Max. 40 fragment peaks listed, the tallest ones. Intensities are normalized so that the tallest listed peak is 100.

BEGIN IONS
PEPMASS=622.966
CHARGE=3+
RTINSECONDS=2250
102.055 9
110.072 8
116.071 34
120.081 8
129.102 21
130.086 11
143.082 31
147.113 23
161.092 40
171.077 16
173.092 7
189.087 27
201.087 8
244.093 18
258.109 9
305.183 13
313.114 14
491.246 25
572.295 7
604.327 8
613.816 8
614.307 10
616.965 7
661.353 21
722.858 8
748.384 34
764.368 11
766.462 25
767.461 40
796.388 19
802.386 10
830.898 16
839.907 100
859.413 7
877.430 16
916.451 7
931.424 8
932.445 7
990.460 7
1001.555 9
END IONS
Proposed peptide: STSFRQGPEESGLGEGTK, confident, 99%
Modifications: none
Theoretical neutral mass: 1865.8755 Da
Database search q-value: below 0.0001
Protein: Unconventional myosin-XVIIIa (Myo18a, Q9JMH9)
Location: 726-743
Species: Mus musculus
Stretches of unproven order: S1-T2, R5-G7, P8-E9, G14-E15, G16-T17
Interpreted peaks:
| m/z | ion |
|---|---|
| 102.055 | immonium E |
| 116.071 | y2-NH3^2 |
| 120.081 | immonium F |
| 129.102 | y1-H2O |
| 130.086 | y1-NH3 |
| 147.113 | y1 |
| 161.092 | a2 |
| 171.077 | b2-H2O |
| 189.087 | b2 |
| 244.093 | int(GEG) |
| 258.109 | b3-H2O |
| 305.183 | y3 |
| 491.246 | y5 |
| 604.327 | y6 |
| 616.965 | prec-H2O^3 |
| 661.353 | y7 |
| 722.858 | y14^2 |
| 748.384 | y8 |
| 764.368 | b7 |
| 796.388 | y15^2 |
| 830.898 | y16-H2O^2 |
| 839.907 | y16^2 |
| 859.413 | y9-H2O |
| 877.430 | y9 |
| 990.460 | b9 |

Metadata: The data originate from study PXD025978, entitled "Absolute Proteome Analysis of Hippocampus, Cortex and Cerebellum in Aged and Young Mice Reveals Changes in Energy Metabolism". This sample is of Mus musculus origin. The sample: strain: C57BL/10J; extract: SDS lysate, MED FASP LysC and trypsin digest. Peptides were generated by digestion with trypsin. Measured on Q Exactive HF (HCD).